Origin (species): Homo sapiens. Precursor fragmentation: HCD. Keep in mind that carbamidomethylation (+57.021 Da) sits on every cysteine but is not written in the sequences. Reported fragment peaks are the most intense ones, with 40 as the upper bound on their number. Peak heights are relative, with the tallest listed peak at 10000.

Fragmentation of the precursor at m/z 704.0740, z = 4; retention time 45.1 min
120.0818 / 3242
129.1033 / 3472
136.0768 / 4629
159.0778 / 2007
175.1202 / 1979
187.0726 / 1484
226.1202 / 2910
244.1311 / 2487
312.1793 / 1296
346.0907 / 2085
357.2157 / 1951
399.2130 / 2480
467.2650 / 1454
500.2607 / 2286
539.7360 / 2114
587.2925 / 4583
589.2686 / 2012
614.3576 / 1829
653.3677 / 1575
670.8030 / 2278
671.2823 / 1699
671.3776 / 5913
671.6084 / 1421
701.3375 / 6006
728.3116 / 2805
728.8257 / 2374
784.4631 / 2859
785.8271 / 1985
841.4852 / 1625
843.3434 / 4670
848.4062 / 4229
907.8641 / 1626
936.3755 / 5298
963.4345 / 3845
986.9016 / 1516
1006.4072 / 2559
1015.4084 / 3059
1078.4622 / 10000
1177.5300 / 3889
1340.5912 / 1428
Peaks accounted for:
120.0818 imm F
136.0768 imm Y
159.0778 internal GT
175.1202 y1
187.0726 internal GE
226.1202 b2-H2O
244.1311 b2
312.1793 y2
346.0907 internal DDD
357.2157 b3
399.2130 y3
500.2607 y4
539.7360 y9(2+)
587.2925 y5
589.2686 y10(2+)
614.3576 b6
653.3677 b7-H2O
670.8030 y11(2+)
671.3776 b7
701.3375 y6
728.3116 y12(2+)
728.8257 b15-NH3(2+)
784.4631 b8
785.8271 y13(2+)
841.4852 b9
843.3434 y14(2+)
848.4062 y7
907.8641 y15(2+)
936.3755 y16(2+)
963.4345 y8
986.9016 y17(2+)
1006.4072 y18-H2O(2+)
1015.4084 y18(2+)
1078.4622 y9
1177.5300 y10
1340.5912 y11
Call: DKIGSLGLGTGEDDDYVDDFNSTSHR 0.98
Chemical formula: C117H177N33O48 | Protein: Centrosomal protein 43 (CEP43, O95684) | Location: 322-347 | Taxon: Homo sapiens | Measured neutral mass: 2812.267 Da | Stretches of unproven order: D1-K2, G4-L6